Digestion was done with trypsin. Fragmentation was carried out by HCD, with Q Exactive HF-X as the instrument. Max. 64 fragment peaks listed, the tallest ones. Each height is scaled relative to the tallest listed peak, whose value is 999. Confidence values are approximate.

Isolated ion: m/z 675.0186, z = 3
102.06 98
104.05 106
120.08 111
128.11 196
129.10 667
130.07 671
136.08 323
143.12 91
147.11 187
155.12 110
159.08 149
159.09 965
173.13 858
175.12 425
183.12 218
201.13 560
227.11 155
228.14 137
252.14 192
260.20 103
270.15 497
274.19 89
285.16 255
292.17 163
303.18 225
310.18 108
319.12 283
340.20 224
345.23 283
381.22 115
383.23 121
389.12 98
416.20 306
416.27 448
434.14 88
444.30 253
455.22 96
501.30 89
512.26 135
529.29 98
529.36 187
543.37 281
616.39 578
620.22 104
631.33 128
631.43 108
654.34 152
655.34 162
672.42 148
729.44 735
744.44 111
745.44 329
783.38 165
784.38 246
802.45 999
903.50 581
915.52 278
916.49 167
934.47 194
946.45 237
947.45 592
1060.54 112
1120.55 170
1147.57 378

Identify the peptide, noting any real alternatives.
KYPELN(+0.98)STWTGESIIQR
How sure: 90%
Alternative assignments: nothing close

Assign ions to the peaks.
- imm E, 102.06
- imm Y, 136.08
- imm W, 159.09
- y1, 175.12
- b2, 292.17
- y2, 303.18
- y3, 416.27
- internal-PELN(+0.98), 455.22
- y5, 616.39
- y6, 745.44
- y7, 802.45
- y8, 903.50
- b8, 934.47
- b9, 1120.55

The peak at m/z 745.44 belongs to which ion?
m/z 745.44 is identified as y6, representing the last 6 residues (ESIIQR), charge 1+.

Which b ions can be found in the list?
b2, b8 and b9.